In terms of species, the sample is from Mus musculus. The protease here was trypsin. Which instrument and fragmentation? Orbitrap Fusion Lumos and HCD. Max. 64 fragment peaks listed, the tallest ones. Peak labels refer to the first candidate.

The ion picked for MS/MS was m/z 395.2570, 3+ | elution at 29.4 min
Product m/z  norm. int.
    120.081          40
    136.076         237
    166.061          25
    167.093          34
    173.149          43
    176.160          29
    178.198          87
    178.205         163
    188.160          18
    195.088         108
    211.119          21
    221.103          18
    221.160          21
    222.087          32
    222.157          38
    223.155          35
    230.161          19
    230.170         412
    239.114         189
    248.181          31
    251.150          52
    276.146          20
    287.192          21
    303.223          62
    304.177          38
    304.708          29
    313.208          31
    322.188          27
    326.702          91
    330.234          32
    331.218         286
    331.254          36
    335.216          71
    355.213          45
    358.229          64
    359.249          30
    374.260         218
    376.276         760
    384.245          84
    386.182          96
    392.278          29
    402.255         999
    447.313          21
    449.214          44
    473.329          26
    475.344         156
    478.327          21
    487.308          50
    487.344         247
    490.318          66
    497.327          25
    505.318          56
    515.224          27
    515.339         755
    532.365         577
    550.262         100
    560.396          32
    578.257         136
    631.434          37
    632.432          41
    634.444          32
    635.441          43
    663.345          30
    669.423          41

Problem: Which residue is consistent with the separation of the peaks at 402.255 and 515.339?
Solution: Gap of 113.084 observed, consistent with residue mass 113.084 for leucine or isoleucine (L/I).

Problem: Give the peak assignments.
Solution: 376.276 (y(1)+ +K[TMT6plex]); 475.344 (y(2)+ +V); 532.365 (y(3)+ +G); 669.423 (y(4)+ +H); 335.216 (y(4)++); 331.218 (b(1)+ +[TMT6plex]-T); 402.255 (b(2)+ +A); 515.339 (b(3)+ +L); 326.702 (b(4)++ +H); 355.213 (b(5)++ +G); 359.249 (y(1)-NH3+); 384.245 (b(2)-H2O+); 497.327 (b(3)-H2O+); 303.223 (a(1)+); 374.260 (a(2)+); 487.344 (a(3)+); 167.093 (int. HG-CO); 195.088 (int. HG); 223.155 (int. LH-CO); 251.150 (int. LH); 322.188 (int. ALH); 230.170 (cleaved tag)

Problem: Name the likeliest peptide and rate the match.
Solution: [TMT6plex]-TALHGVK[TMT6plex] (99%)

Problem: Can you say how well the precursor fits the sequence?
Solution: That is an error of +0.1 ppm, since the calculated m/z is 395.2570.